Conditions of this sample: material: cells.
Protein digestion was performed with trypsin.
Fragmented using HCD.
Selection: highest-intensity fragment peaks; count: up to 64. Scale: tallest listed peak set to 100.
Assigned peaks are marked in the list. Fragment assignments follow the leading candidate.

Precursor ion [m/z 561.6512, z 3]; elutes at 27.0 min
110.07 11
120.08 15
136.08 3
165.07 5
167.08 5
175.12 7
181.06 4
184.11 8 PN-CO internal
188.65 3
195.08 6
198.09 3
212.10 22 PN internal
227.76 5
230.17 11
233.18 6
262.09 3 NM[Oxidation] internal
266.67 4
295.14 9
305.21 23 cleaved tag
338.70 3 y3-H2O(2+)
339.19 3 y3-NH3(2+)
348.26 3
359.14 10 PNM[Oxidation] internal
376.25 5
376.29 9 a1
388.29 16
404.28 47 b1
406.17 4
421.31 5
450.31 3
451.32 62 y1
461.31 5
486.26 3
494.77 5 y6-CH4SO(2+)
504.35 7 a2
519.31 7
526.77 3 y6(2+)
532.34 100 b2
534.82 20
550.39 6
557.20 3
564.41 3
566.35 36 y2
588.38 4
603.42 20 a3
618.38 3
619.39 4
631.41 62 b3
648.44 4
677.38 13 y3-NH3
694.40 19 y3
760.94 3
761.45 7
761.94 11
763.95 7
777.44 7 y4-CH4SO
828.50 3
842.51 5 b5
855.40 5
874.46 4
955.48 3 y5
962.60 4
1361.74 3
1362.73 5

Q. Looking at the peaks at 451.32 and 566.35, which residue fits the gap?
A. The match is aspartate (D): gap 115.03, residue mass 115.03.

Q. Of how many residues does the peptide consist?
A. Length: 9 residues.

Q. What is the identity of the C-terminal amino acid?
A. The residue is lysine (K).

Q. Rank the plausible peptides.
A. [TMTpro]-VQVPNM[Oxidation]QDK[TMTpro] (confidence 0.99)

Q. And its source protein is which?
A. Splicing factor 3A subunit 1 (SF3A1, Q15459), residues 709 to 717.